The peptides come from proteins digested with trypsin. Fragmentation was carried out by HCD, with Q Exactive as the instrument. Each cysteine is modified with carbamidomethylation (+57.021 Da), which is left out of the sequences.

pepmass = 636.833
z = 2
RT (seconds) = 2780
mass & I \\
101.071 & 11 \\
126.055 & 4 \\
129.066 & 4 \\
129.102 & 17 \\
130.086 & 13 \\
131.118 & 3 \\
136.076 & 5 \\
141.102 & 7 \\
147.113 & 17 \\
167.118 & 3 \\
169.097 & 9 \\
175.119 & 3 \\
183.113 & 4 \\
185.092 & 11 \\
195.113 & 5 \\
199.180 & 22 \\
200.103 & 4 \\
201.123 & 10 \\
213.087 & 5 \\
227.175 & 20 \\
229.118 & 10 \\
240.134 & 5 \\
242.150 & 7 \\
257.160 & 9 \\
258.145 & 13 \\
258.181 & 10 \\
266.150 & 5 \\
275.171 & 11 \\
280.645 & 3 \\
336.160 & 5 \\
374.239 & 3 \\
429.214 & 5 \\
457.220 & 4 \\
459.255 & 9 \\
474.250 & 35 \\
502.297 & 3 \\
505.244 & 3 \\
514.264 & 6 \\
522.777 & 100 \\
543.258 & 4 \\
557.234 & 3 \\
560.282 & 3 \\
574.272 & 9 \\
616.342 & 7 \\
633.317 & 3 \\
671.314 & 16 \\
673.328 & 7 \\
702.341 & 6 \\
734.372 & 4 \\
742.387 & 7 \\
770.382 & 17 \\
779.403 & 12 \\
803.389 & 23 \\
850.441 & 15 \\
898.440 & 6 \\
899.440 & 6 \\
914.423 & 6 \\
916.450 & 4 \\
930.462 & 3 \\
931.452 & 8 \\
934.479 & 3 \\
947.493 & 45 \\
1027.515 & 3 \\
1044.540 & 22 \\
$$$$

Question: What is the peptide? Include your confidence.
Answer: IDPPAYNQVQK, probability 0.99

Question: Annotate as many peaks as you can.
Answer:
- imm(Q), 101.071
- y1-H2O, 129.102
- y1-NH3, 130.086
- imm(Y), 136.076
- PA-CO internal, 141.102
- y1, 147.113
- PP-CO internal, 167.118
- PA internal, 169.097
- DP-CO internal, 185.092
- PP internal, 195.113
- a2, 201.123
- DP internal, 213.087
- b2, 229.118
- y2-H2O, 257.160
- y2-NH3, 258.145
- PPA internal, 266.150
- y2, 275.171
- y3, 374.239
- PPAY internal, 429.214
- y8++, 474.250
- y4, 502.297
- y9-NH3++, 514.264
- y9++, 522.777
- PPAYN internal, 543.258
- y5, 616.342
- PPAYNQ internal, 671.314
- PAYNQV internal, 673.328
- y6, 779.403
- y7, 850.441
- y8-NH3, 930.462
- y8, 947.493
- y9-NH3, 1027.515
- y9, 1044.540

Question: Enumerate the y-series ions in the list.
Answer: y1, y2, y3, y4, y5, y6, y7, y8 and y9.

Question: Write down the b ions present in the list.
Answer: b2.

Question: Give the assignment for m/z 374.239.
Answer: The ion y3 gives the peak at m/z 374.239; it corresponds to the last 3 residues (VQK), charge 1+.

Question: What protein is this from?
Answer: Uncharacterized protein (D9Q98_001857, A0A9D4TVD8), residues 91 to 101.